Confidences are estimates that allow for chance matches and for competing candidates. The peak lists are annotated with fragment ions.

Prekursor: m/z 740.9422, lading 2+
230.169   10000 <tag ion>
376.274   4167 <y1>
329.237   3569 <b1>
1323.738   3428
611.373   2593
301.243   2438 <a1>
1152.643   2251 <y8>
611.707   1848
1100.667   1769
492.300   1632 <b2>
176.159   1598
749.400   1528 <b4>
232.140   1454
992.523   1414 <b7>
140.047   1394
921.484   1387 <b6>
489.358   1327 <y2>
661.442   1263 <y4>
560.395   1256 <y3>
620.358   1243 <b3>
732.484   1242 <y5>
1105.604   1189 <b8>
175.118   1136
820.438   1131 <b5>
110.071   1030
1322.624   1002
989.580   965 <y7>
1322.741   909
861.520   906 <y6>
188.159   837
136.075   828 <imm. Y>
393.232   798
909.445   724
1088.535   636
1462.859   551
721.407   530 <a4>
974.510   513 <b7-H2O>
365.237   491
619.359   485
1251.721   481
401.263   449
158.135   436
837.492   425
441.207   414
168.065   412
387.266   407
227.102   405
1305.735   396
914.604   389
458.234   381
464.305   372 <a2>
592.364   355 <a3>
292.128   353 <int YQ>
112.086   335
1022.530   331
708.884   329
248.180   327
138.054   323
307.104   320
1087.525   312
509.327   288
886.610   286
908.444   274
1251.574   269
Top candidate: (tmt)-VYQEATAIK(tmt)
Posterior probability: 0.99
Modifications: a TMT 6/10/11-plex tag on the N-terminus and a TMT 6/10/11-plex tag on K9
Molecular formula: C62[13C]8H115N13[15N]2O19
Precursor error: -0.3 ppm
Protein match: Sec1 family domain-containing protein 2 (NEMVEDRAFT_v1g114149, A7SDD3)
Stretches of unproven order: none

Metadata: Sample source (organism): Nematostella vectensis. Proteins were proteolysed with trypsin. Spectrometer: Q Exactive.